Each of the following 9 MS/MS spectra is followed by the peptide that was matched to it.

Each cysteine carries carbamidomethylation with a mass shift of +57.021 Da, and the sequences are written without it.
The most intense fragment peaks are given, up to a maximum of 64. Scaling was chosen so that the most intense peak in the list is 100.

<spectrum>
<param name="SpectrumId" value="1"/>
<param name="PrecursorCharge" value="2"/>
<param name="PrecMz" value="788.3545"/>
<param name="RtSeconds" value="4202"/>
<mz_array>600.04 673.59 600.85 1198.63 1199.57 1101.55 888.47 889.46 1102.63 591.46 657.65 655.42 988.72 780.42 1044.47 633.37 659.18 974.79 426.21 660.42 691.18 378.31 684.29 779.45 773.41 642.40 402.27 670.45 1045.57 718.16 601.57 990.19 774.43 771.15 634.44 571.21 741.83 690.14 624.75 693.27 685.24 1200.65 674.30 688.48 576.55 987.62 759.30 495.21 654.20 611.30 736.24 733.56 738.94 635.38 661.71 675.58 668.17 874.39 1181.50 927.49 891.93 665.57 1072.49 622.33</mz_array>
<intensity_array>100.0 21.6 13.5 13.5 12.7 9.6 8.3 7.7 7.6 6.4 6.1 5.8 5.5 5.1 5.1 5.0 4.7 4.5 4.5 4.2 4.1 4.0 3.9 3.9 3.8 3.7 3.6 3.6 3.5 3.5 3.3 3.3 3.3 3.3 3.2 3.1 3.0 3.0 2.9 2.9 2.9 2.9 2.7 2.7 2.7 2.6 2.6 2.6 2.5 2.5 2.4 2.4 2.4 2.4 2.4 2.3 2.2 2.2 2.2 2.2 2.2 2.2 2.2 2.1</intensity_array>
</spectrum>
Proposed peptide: DDFPGGVDNQELNR
Estimated probability: 0.99
Modifications: none | Monoisotopic mass: 1574.6961 Da | Precursor mass error: -1.1 ppm
Annotation:
| m/z | ion |
|---|---|
| 402.27 | y3 |
| 773.41 | y6 |
| 888.47 | y7 |
| 1044.47 | y9 |
| 1101.55 | y10 |
| 1198.63 | y11 |
| 600.04 | y11(2+) |
| 673.59 | y12(2+) |
| 642.40 | y5-NH3 |
| 571.21 | b6-H2O |
| 1102.63 | y10 M+1 |
| 1199.57 | y11 M+1 |

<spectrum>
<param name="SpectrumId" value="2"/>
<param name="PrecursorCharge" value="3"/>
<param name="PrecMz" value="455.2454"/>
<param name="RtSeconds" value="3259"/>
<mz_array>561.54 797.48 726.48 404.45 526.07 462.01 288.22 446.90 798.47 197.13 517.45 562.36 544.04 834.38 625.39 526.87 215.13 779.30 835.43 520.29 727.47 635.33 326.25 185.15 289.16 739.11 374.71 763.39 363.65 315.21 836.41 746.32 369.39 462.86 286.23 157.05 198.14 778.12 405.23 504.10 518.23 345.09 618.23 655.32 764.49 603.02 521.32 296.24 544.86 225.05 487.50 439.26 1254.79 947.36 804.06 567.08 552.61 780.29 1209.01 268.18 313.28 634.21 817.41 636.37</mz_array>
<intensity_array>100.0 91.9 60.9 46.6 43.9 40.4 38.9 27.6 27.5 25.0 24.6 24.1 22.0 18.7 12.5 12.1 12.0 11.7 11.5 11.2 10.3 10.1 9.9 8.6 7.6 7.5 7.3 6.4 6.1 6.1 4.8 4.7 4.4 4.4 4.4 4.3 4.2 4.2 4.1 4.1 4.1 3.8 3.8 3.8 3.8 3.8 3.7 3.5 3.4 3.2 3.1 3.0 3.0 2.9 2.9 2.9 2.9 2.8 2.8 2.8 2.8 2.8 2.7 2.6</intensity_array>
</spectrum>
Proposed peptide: KALKNPSEEYGK
Estimated probability: 0.90
Modifications: none | Monoisotopic mass: 1362.7143 Da | Precursor mass error: +0.0 ppm
Annotation:
| m/z | ion |
|---|---|
| 625.39 | y5 |
| 462.01 | y8(2+) |
| 526.07 | y9(2+) |
| 618.23 | y11(2+) |
| 517.45 | y9-H2O(2+) |
| 296.24 | b3-NH3 |
| 635.33 | b6-NH3 |
| 636.37 | b6-NH3 M+1 |

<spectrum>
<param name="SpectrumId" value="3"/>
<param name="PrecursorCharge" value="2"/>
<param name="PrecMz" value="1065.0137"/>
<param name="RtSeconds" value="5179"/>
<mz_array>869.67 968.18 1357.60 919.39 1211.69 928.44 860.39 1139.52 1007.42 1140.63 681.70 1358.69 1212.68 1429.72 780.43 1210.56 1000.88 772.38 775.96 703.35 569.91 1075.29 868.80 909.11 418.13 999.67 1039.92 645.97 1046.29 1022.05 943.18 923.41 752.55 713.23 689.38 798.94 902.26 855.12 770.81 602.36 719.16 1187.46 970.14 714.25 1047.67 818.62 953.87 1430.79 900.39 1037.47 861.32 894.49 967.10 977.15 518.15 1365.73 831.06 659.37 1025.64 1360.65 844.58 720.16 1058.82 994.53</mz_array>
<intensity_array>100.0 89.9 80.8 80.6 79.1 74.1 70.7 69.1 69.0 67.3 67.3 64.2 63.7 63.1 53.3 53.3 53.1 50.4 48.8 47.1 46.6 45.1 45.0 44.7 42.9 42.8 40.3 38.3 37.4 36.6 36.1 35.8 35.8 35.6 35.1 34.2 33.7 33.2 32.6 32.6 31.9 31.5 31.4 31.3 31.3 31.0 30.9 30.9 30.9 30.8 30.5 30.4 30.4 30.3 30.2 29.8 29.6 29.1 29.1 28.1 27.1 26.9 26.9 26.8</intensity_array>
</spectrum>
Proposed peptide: VGSTDAGIAFAPVYSM[Oxidation]GAPSSK
Estimated probability: 0.90
Modifications: oxidation on M16 | Monoisotopic mass: 2128.0147 Da | Precursor mass error: -0.9 ppm
Annotation:
| m/z | ion |
|---|---|
| 418.13 | y4 |
| 780.43 | y8 |
| 1139.52 | y11 |
| 1210.56 | y12 |
| 1357.60 | y13 |
| 772.38 | b9 |
| 919.39 | b10 |
| 1358.69 | y13 M+1 |

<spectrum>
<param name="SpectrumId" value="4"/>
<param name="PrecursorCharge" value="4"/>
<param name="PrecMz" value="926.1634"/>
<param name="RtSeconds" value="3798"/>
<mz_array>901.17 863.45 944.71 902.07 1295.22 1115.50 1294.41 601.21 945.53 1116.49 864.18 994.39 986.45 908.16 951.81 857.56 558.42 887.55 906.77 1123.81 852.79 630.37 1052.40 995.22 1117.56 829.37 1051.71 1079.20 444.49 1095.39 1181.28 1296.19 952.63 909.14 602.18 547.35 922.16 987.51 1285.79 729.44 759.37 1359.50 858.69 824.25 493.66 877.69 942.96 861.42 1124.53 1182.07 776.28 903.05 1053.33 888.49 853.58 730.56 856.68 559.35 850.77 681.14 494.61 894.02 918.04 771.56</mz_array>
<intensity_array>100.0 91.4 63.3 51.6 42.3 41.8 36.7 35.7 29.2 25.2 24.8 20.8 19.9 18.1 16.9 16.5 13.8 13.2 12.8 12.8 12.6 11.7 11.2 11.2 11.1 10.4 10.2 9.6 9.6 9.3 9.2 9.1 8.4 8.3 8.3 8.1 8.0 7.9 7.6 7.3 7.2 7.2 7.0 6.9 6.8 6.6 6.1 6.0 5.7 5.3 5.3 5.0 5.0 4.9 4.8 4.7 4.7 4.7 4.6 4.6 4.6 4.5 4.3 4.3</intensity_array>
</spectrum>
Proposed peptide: FRENPDQVEPEDGSDVSPGPNSEDSIEEVKEDR
Estimated probability: 0.90
Modifications: none | Monoisotopic mass: 3700.6249 Da | Precursor mass error: -0.1 ppm
Annotation:
| m/z | ion |
|---|---|
| 901.17 | y16(2+) |
| 601.21 | y16(3+) |
| 944.71 | y17(2+) |
| 994.39 | y18(2+) |
| 1051.71 | y19(2+) |
| 1123.81 | y21(2+) |
| 1181.28 | y22(2+) |
| 1294.41 | y24(2+) |
| 863.45 | y24(3+) |
| 759.37 | b6 |
| 444.49 | b7(2+) |
| 986.45 | b8 |
| 493.66 | b8(2+) |
| 1115.50 | b9 |
| 558.42 | b9(2+) |
| 908.16 | b16(2+) |
| 951.81 | b17(2+) |
| 547.35 | y4 or b4 |
| 887.55 | b7 or y7-NH3 |
| 1095.39 | y20(2+) or b30(3+) |
| 987.51 | b8 M+1 |
| 1116.49 | b9 M+1 |

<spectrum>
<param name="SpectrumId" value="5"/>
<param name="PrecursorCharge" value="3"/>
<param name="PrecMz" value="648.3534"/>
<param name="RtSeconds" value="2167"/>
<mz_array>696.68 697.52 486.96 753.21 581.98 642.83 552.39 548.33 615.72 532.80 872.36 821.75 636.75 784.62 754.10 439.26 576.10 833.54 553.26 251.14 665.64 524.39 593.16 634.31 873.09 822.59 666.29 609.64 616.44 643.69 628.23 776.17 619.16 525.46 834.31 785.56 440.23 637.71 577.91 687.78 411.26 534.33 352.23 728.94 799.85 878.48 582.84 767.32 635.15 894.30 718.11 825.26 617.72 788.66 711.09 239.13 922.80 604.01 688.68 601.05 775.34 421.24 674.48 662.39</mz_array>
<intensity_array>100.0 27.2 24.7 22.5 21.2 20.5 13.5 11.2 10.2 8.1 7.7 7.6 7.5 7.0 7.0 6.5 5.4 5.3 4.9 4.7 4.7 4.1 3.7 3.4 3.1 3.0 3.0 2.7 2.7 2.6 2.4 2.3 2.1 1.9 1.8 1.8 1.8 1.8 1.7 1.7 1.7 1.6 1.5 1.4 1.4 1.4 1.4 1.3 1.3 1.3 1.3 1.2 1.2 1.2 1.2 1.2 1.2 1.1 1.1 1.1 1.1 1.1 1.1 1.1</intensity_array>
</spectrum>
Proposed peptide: VTTHIPQTPVRPETPNR
Estimated probability: 0.99
Modifications: none | Monoisotopic mass: 1942.0385 Da | Precursor mass error: -0.0 ppm
Annotation:
| m/z | ion |
|---|---|
| 696.68 | y12(2+) |
| 753.21 | y13(2+) |
| 821.75 | y14(2+) |
| 548.33 | y14(3+) |
| 581.98 | y15(3+) |
| 439.26 | b4 |
| 552.39 | b5 |
| 615.72 | y16(3+) or b11(2+) |
| 440.23 | b4 M+1 |
| 553.26 | b5 M+1 |

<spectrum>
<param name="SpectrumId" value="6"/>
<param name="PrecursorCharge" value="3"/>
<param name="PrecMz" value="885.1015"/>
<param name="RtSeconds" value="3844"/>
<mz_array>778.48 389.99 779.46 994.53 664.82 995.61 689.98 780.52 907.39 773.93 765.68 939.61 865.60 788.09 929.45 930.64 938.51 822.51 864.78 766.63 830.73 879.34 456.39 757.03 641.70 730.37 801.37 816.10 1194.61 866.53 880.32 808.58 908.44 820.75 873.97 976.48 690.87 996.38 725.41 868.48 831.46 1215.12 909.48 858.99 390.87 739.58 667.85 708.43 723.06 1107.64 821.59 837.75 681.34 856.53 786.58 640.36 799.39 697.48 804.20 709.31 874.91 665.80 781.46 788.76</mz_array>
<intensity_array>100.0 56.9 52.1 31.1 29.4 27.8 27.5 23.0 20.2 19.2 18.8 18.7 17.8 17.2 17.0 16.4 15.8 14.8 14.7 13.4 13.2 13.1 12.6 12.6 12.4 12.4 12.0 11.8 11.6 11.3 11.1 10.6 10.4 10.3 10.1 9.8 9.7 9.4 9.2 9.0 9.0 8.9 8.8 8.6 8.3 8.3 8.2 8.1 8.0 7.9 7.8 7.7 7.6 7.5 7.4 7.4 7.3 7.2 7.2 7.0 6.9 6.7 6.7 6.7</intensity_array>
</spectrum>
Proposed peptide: VQERPPSASSSSDMSLSEPPQPLAR
Estimated probability: 0.90
Modifications: none | Monoisotopic mass: 2652.2813 Da | Precursor mass error: +0.5 ppm
Annotation:
| m/z | ion |
|---|---|
| 456.39 | y4 |
| 681.34 | y6 |
| 778.48 | y7 |
| 389.99 | y7(2+) |
| 907.39 | y8 |
| 994.53 | y9 |
| 1107.64 | y10 |
| 1194.61 | y11 |
| 664.82 | b13(2+) |
| 730.37 | b14(2+) |
| 773.93 | b15(2+) |
| 830.73 | b16(2+) |
| 873.97 | b17(2+) |
| 938.51 | b18(2+) |
| 976.48 | y9-H2O |
| 929.45 | b18-H2O(2+) |
| 879.34 | precursor-H2O(3+) |
| 779.46 | y7 M+1 |
| 908.44 | y8 M+1 |

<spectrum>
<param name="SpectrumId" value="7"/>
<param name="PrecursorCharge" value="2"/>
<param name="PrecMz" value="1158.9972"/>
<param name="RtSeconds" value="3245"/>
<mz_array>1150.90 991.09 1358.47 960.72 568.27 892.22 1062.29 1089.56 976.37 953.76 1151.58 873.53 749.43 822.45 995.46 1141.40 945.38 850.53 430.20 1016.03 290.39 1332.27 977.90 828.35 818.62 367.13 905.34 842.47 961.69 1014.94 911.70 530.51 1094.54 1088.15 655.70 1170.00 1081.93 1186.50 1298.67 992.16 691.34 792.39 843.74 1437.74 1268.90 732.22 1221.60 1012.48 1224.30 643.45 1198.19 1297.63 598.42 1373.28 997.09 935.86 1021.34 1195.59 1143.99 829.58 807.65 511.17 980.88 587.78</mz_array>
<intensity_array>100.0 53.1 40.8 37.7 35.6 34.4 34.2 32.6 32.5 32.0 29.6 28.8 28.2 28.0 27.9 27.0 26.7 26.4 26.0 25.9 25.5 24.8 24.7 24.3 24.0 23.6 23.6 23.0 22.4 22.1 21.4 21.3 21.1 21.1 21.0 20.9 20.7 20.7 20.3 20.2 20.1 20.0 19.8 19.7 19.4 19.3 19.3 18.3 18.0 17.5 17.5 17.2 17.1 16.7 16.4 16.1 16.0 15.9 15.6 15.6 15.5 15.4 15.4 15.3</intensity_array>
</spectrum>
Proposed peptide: VGGSEVTELSGSGHDSSYYDDR
Estimated probability: 0.90
Modifications: none | Monoisotopic mass: 2315.9778 Da | Precursor mass error: +0.9 ppm
Annotation:
| m/z | ion |
|---|---|
| 290.39 | y2 |
| 568.27 | y4 |
| 905.34 | y7 |
| 1358.47 | y12 |
| 430.20 | b5 |
| 1297.63 | b14 |
| 511.17 | b6-H2O |
| 1150.90 | precursor-NH3(2+) |

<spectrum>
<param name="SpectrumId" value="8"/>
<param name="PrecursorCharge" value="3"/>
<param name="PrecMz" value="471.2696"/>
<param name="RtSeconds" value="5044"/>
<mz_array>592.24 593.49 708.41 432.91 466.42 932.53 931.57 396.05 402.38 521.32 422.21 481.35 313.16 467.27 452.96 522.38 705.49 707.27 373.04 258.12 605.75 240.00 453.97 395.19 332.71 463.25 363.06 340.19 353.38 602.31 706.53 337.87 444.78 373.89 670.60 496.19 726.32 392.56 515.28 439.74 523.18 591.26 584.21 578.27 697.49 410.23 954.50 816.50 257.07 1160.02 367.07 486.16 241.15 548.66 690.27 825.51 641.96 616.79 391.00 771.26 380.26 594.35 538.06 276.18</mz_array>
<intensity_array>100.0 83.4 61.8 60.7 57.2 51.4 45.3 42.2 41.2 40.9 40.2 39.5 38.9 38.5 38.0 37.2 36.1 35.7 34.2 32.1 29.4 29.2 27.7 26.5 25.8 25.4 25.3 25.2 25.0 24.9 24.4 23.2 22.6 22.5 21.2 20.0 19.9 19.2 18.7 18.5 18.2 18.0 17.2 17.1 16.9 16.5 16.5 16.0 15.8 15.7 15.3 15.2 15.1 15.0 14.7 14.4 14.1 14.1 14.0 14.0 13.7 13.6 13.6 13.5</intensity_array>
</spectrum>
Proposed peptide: LAQPAPELAVFQK
Estimated probability: 0.99
Modifications: none | Monoisotopic mass: 1410.7871 Da | Precursor mass error: -0.1 ppm
Annotation:
| m/z | ion |
|---|---|
| 422.21 | y3 |
| 521.32 | y4 |
| 592.24 | y5 |
| 705.49 | y6 |
| 353.38 | y6(2+) |
| 931.57 | y8 |
| 466.42 | y8(2+) |
| 313.16 | b3 |
| 410.23 | b4 |
| 481.35 | b5 |
| 578.27 | b6 |
| 707.27 | b7 |
| 496.19 | b10(2+) |
| 257.07 | y2-H2O |
| 463.25 | b5-H2O |

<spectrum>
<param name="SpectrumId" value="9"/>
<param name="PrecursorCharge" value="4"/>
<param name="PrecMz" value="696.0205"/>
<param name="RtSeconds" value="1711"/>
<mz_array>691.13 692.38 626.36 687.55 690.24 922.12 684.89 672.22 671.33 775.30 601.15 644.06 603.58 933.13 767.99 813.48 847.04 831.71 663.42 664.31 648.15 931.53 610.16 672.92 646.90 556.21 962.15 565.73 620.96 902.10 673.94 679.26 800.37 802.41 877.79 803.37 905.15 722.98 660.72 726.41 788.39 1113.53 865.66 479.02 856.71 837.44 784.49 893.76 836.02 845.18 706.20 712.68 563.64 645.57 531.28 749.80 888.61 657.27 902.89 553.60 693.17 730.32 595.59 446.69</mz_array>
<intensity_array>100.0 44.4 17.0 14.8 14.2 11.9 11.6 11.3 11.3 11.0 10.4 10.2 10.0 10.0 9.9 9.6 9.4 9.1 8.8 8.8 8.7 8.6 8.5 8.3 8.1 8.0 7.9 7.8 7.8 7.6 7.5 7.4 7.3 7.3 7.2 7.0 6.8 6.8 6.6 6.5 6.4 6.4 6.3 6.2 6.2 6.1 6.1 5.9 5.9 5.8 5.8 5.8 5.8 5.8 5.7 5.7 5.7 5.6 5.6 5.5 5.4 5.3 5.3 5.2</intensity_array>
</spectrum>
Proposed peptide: HDDSTDDSDTDKSDGESDGDEFVHR
Estimated probability: 0.90
Modifications: none | Monoisotopic mass: 2780.0554 Da | Precursor mass error: -0.9 ppm
Annotation:
| m/z | ion |
|---|---|
| 687.55 | y5 |
| 802.41 | y6 |
| 847.04 | y15(2+) |
| 1113.53 | y20(2+) |
| 556.21 | b5 |
| 671.33 | b6 |
| 767.99 | b14(2+) |
| 603.58 | b17(3+) |
| 672.92 | y12-H2O(2+) |

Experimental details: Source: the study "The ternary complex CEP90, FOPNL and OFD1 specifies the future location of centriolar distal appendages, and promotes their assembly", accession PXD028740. Derived from Homo sapiens. The sample: strain: HEK293 Flp-In T-REx; material: centrosome-nucleus complexes; extract: streptavidin pull-down (BioID). For digestion, trypsin was used. MS instrument: Orbitrap Fusion | fragmentation: CID. Fragment m/z values are accurate only to about 0.5.